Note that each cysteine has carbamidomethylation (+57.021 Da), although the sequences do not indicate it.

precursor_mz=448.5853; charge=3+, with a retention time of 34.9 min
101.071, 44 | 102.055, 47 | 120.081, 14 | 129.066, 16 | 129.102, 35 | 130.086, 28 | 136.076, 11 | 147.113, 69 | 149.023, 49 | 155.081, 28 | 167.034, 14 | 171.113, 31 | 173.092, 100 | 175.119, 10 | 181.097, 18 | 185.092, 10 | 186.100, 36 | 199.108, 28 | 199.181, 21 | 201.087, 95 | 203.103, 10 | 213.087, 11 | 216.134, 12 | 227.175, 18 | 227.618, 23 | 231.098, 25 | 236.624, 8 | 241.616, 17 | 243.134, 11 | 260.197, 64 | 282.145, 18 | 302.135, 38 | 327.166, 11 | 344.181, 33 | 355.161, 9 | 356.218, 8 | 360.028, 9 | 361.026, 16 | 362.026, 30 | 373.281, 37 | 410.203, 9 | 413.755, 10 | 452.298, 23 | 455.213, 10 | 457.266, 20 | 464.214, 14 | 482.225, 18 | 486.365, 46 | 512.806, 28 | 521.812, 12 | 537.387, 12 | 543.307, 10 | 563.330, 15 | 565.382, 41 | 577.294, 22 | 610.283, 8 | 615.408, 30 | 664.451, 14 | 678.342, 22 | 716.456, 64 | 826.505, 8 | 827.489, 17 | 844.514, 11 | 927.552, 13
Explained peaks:
a(2): 173.092
b(2): 201.087
y(1): 147.113
y(2): 260.197
y(6): 716.456
imm E: 102.055
y(4): 486.365
imm Q: 101.071
b(3): 302.135
y(3): 373.281
y(1)-H2O: 129.102
int TEI: 344.181
int TP-CO: 171.113
y(5): 615.408
int TP: 199.108
y(9)-H2O(2+): 512.806
y(1)-NH3: 130.086
int ET: 231.098
int II-CO: 199.181
int TEII: 457.266
int TP-H2O: 181.097
b(5)-H2O: 482.225
int II: 227.175
y(7)-NH3: 827.489
y(10)-H2O(2+): 563.330
y(8)-H2O: 927.552
y(9)(2+): 521.812
y(7): 844.514
int PTQ: 327.166
int ET-H2O: 213.087
int EI: 243.134
int ET-CO: 203.103
y(7)-H2O(2+): 413.755
y(7)-H2O: 826.505
b(6)-H2O: 610.283
int EII: 356.218
Call: AETPTQTEIIIK
Match confidence: 99%
Other possibilities: none in contention
Modifications: none
Chemical formula: C59H102N14O21
Error: -0.2 ppm
Explained intensity: 68%
Source protein: Large ribosomal subunit protein uL6 (rplF, Q0K634)
Location: 123-134
Protein's organism: Cupriavidus necator
Neutral mass: 1342.734 Da

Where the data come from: Sample organism: Cupriavidus necator H16. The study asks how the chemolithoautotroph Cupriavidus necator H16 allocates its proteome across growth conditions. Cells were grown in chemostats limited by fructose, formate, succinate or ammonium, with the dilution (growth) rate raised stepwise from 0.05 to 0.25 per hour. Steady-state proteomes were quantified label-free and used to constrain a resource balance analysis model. Sample details: strain: H16 (DSM 428); genome: GCA_000009285.2; material: whole cells; setting: chemostat steady state; medium: minimal medium, ammonium limitation (fructose carbon source); dilution rate: 0.25 per hour. The enzyme used for digestion was trypsin. Which instrument and fragmentation? Q Exactive HF and HCD.